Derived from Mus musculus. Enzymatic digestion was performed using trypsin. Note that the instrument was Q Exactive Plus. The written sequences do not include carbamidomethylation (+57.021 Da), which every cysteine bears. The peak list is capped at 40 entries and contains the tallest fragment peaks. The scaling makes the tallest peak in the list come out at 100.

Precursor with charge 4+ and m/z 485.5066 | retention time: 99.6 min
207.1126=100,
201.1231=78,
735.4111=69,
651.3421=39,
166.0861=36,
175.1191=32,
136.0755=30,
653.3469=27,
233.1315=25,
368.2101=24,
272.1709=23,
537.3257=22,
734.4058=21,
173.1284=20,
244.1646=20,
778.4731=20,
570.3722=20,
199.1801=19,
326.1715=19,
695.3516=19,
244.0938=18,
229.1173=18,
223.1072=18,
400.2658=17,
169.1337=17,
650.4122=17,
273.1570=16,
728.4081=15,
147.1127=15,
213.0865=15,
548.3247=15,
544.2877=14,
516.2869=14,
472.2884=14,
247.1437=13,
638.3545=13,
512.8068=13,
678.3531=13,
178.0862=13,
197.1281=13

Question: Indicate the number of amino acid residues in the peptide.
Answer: It contains 17 residues.

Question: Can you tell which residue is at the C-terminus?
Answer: Arginine, symbol R.

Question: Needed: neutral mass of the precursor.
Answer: The m/z less the proton mass (1.00728), all multiplied by 4, is 1937.997 Da.

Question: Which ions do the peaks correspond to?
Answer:
175.1191: y1
201.1231: a2
229.1173: b2
272.1709: y2
400.2658: y3
512.8068: y8 2+
537.3257: y4
548.3247: y9 2+
650.4122: y5
778.4731: y6

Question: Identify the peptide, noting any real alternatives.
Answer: DLSDAQDVAFVQLHKPR [0.99]

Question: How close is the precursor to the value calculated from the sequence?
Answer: Computed m/z 485.5063, giving +0.7 ppm error.

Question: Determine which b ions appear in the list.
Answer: b2.